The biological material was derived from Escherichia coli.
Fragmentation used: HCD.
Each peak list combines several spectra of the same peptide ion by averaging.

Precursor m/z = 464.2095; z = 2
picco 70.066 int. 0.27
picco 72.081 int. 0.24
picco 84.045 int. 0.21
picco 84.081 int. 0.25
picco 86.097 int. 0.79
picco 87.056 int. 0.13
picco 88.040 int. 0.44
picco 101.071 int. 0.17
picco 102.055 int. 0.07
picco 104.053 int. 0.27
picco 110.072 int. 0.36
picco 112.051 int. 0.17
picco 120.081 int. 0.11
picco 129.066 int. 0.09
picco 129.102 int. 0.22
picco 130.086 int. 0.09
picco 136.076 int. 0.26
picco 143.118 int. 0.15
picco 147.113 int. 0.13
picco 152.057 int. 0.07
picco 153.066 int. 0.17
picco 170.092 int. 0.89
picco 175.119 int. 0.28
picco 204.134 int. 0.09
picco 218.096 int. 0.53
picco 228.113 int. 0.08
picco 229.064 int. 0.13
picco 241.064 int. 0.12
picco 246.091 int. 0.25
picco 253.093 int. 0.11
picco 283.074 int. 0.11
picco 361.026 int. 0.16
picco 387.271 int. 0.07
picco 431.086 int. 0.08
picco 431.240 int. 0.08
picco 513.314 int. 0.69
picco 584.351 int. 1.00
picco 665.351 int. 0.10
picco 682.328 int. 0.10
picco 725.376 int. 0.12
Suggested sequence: NMAGS[Phospho]LVR - confident, 99%
Modified residues: phosphorylation on S5 | Molecular formula: C34H63N12O14PS | Theoretical neutral mass: 926.4045 Da | Source protein: Large ribosomal subunit protein bL17 (rplQ, P0AG44) | Location: 23-30 | Stretches of unproven order: N1-M2, A3-S5, L6-V7
Peak annotations: immonium V 72.081, immonium L/I 86.097, a(1) 87.056, int AG-CO 101.071, immonium M 104.053, int AG 129.066, y(1) 175.119, a(2) 218.096, b(2)-NH3 229.064, b(2) 246.091, y(3) 387.271, y(5)-H3PO4 513.314, y(6)-H3PO4 584.351, y(6) 682.328